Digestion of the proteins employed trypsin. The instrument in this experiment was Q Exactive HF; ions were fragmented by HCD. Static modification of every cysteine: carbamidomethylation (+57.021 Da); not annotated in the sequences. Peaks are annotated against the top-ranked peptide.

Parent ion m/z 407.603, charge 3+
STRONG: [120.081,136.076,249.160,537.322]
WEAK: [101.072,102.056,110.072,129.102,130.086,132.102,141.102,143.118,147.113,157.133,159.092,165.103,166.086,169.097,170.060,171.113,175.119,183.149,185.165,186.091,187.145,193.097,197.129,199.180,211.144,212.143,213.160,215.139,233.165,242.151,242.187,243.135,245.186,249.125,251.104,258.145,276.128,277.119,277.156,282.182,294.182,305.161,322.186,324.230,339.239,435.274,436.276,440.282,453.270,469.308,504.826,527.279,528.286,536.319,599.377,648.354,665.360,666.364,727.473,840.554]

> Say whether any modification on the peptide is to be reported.
Modifications to report: none.

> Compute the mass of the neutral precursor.
Evaluating 3 × (m/z − 1.00728) gives 1219.787 Da.

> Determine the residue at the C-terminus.
It is lysine (K).

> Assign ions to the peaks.
102.06 -> E immonium; 129.10 -> y(1)-H2O; 130.09 -> y(1)-NH3; 147.11 -> y(1); 185.17 -> a(2); 213.16 -> b(2); 258.15 -> y(2)-H2O; 469.31 -> y(8)++; 504.83 -> y(9)++; 599.38 -> y(5); 727.47 -> y(6); 840.55 -> y(7)

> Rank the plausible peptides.
LVAPLKPLIEK
Posterior probability: 0.99
Other candidates: none in contention

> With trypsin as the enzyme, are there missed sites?
It has none.

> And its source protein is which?
Aspartate-semialdehyde dehydrogenase (HOM2, P13663), residues 161 to 171.

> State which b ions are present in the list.
b2.

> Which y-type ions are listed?
y1, y5, y6, y7, y8 and y9.